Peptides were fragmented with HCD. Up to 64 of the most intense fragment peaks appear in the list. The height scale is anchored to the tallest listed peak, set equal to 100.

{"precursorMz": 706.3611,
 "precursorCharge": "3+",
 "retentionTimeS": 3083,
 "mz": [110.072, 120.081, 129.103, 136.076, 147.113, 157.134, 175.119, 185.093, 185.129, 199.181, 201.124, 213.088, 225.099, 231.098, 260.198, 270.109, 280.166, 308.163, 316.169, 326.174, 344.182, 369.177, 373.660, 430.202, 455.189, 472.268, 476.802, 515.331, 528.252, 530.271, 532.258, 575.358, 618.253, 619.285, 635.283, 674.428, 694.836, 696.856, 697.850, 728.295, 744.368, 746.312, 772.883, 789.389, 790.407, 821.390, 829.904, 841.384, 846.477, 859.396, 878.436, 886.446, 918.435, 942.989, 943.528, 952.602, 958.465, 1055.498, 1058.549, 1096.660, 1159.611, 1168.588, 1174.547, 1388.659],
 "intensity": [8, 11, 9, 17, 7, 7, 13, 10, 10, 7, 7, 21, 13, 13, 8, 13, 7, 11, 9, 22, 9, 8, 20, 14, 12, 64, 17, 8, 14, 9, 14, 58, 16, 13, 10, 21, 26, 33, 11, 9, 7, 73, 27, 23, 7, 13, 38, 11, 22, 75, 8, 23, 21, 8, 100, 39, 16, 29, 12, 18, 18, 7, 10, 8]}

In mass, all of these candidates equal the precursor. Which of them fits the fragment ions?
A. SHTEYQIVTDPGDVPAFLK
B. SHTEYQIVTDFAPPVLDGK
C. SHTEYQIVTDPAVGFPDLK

A. How many b and y ions does each candidate match? 18 for A, 14 for B and 16 for C.

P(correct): 99%
Marked peaks:
110.072 → imm(H)
120.081 → imm(F)
129.103 → y_1-H2O
136.076 → imm(Y)
147.113 → y_1
185.093 → DP-CO internal
201.124 → VT internal
213.088 → DP internal
225.099 → b_2
231.098 → TE internal
260.198 → y_2
270.109 → DPG internal
369.177 → PGDV internal
373.660 → b_6++
430.202 → b_7++
455.189 → b_4
472.268 → y_9++
575.358 → y_5
618.253 → b_5
674.428 → y_6
728.295 → b_6-H2O
746.312 → b_6
841.384 → b_7-H2O
846.477 → y_8
859.396 → b_7
943.528 → y_9
958.465 → b_8
1058.549 → y_10
1159.611 → y_11
1174.547 → b_10